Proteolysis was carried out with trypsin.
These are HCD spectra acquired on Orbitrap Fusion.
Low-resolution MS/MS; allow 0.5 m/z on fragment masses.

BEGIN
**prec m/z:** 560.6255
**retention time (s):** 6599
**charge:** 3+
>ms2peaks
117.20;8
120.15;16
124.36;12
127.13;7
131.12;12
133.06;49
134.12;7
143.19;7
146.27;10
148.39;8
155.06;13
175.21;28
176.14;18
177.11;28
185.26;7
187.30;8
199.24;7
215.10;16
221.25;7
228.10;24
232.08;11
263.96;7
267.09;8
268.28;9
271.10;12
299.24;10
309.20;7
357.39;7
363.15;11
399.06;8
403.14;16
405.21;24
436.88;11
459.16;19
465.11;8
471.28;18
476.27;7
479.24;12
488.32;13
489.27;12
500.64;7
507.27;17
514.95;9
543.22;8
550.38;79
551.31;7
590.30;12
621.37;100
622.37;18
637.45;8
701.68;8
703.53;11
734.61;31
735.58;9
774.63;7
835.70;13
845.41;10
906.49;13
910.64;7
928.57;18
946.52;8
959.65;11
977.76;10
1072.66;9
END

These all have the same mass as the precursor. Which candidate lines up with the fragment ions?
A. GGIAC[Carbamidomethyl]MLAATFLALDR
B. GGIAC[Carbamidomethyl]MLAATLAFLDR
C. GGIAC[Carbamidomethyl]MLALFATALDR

Choice B, GGIAC[Carbamidomethyl]MLAATLAFLDR. How many b and y ions match? 15 for A, 17 for B and 11 for C.

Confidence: 99%
Fragment annotation:
ion	m/z
y1	175.21
y3	403.14
y4	550.38
y5	621.37
y6	734.61
y7	835.70
y8	906.49
y9	977.76
b3	228.10
b4	299.24
b5	459.16
b6	590.30
b7	703.53
b9	845.41
b10	946.52
Imm-F	120.15
y4+i	551.31
y5+i	622.37
y6+i	735.58